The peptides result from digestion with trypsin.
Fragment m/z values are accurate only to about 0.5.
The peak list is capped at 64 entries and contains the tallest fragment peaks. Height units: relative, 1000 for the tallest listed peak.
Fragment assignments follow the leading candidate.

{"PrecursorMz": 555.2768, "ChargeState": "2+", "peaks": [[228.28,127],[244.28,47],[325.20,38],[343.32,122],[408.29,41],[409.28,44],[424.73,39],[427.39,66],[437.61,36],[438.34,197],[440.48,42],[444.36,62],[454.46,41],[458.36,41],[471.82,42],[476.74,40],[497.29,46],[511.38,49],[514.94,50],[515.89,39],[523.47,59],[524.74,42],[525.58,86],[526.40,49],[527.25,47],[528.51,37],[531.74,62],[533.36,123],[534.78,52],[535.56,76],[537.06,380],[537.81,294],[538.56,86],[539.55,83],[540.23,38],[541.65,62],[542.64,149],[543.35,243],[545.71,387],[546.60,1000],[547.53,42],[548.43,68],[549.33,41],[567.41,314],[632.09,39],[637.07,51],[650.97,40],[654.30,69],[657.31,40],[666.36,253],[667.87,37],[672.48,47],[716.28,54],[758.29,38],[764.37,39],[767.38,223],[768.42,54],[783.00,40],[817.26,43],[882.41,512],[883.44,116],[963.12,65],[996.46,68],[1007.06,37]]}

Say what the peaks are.
y3 +YQK 438.34
y4 +E 567.41
y5 +V 666.36
y6 +T 767.38
y7 +D 882.41
y8 +N 996.46
b2 +LN 228.28
b3 +D 343.32
b4 +T 444.36
b5 +V 543.35
b6 +E 672.48
b3-H2O 325.20
b4-NH3 427.39
b6-H2O 654.30
prec-H2O++ 546.60
y6 isotope 768.42
y7 isotope 883.44

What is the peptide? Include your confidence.
LNDTVEYQK [99%]

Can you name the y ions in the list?
y3, y4, y5, y6, y7 and y8.

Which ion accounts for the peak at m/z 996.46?
The signal at m/z 996.46 is annotated y8: the last 8 residues (NDTVEYQK), charge 1+.

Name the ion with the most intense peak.
m/z 546.60 represents prec-H2O++, namely the whole peptide after loss of water.

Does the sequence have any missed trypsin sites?
No missed sites.